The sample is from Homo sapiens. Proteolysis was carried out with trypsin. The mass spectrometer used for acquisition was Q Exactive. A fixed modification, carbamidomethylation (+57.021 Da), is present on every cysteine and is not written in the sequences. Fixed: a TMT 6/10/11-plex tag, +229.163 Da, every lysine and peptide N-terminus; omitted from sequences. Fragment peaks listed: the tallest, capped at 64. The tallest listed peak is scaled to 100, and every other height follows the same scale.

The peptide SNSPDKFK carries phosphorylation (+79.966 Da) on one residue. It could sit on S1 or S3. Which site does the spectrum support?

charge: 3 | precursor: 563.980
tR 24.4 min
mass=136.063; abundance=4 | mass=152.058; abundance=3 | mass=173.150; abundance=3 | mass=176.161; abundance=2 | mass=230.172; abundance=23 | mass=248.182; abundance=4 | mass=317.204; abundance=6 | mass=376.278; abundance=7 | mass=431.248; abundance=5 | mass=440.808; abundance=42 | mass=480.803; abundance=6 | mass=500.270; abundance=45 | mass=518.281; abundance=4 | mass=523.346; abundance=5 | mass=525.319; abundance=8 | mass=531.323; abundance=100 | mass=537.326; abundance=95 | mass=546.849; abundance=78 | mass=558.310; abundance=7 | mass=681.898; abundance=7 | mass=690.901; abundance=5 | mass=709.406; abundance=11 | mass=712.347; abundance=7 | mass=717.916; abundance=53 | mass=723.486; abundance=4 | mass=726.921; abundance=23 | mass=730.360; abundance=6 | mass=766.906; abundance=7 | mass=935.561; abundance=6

Modification site S3, peptide SNS[+79.9663]PDKFK. Agreement with b1 at 317.204 and b2 at 431.248 is found for S3 but not for S1.

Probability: 99%
Annotation:
- 531.323: prec-H3PO4^3
- 546.849: y5^2
- 500.270: b3-H3PO4
- 440.808: y3^2
- 230.172: cleaved tag
- 712.347: b5-H3PO4
- 558.310: prec-NH3^3
- 376.278: y1
- 317.204: b1
- 431.248: b2
- 523.346: y2